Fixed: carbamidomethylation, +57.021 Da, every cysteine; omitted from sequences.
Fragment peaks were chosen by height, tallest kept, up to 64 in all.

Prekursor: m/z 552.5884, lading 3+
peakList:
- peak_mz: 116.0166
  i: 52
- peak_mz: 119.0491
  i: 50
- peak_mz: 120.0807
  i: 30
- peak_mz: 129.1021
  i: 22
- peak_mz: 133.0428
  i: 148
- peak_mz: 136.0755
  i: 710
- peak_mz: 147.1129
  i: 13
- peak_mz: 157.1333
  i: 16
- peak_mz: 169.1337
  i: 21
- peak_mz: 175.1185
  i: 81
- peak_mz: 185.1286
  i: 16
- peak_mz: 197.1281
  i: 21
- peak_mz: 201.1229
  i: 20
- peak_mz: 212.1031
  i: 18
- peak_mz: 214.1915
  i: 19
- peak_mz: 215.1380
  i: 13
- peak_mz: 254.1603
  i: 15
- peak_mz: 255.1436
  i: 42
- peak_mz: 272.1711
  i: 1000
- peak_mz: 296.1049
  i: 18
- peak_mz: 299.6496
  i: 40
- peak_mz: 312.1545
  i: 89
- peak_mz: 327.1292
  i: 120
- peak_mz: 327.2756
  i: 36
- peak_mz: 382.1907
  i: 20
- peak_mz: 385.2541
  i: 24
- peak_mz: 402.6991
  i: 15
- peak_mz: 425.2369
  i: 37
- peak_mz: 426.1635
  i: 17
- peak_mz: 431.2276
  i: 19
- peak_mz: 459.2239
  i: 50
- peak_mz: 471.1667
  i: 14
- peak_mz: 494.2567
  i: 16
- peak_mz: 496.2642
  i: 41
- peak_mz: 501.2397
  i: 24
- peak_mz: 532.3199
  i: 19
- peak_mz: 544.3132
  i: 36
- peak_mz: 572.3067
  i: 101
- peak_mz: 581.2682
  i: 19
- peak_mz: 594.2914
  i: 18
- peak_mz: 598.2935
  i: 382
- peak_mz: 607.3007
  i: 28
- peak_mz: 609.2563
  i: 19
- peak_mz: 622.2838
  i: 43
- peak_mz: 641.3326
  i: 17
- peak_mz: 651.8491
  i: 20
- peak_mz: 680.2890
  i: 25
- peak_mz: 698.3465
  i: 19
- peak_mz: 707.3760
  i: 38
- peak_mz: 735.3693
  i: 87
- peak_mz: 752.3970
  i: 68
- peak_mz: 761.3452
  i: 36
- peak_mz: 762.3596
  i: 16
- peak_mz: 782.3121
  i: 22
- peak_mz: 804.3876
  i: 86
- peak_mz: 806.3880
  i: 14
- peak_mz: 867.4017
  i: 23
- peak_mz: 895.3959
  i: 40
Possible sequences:
#1 LPVDFYCYPNDPR (confidence 0.99)
Calculated mass: 1654.7450 Da | Error: -1.0 ppm | Share of listed intensity explained: 80% | Taxon: Nezara viridula | Residues the ladder does not order: L1-D4, N10-D11
Identified fragments: 272.17 [y(2)] | 136.08 [Y immonium] | 598.29 [y(5)] | 133.04 [C(cam) immonium] | 327.13 [internal PND] | 572.31 [b(5)] | 312.15 [internal PVD] | 735.37 [b(6)] | 175.12 [y(1)] | 459.22 [internal PVDF] | 622.28 [internal PVDFY] | 255.14 [y(2)-NH3] | 299.65 [y(5)^2+] | 895.40 [b(7)] | 707.38 [a(6)] | 425.24 [b(4)] | 544.31 [a(5)] | 120.08 [F immonium] | 501.24 [y(4)] | 867.40 [a(7)] | 782.31 [internal PVDFYC] | 169.13 [internal PV-CO] | 197.13 [internal PV] | 581.27 [y(5)-NH3] | 212.10 [internal PN] | 426.16 [internal DFY] | 254.16 [y(2)-H2O] | 471.17 [internal FYC]

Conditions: The sample was taken from Nezara viridula. The sample: material: salivary glands; sex and stage: mature female; extract: soluble protein extract, trypsin digest. Enzyme used for proteolysis: trypsin. MS used: Q Exactive Plus.